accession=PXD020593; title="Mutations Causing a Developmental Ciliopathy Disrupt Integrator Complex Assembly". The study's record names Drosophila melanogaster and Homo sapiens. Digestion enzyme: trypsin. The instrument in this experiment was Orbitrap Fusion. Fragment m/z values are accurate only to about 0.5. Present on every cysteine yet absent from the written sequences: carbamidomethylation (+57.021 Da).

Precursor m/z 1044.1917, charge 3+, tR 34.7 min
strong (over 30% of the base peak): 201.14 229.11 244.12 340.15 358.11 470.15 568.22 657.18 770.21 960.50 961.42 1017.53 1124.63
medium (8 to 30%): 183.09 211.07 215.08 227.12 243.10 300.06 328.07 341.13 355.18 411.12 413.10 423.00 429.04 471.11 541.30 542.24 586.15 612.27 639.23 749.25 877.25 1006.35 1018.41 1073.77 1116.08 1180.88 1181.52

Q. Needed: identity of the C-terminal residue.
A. Lysine, K.

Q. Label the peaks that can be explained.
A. 201.14 [a2], 211.07 [b2-H2O], 229.11 [b2], 244.12 [y2], 355.18 [y3-H2O], 358.11 [b3], 470.15 [y4], 541.30 [y5], 568.22 [b5-H2O], 586.15 [b5], 612.27 [y6], 639.23 [b6-H2O], 657.18 [b6], 749.25 [y7], 770.21 [b7], 877.25 [y8], 960.50 [y17^2], 1006.35 [y9], 1017.53 [y18^2], 1073.77 [y19^2], 1124.63 [y20^2], 1181.52 [y21^2]

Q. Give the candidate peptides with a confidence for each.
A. EVELDAILTLNPELMQDTVEQHAAPEPK
Assignment confidence: 99%

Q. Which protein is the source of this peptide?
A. Kinesin-like protein Klp10A (Klp10A, Q960Z0, Drosophila melanogaster), residues 48 to 75.

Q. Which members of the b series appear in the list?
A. b2, b3, b5, b6 and b7.

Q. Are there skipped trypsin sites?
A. No.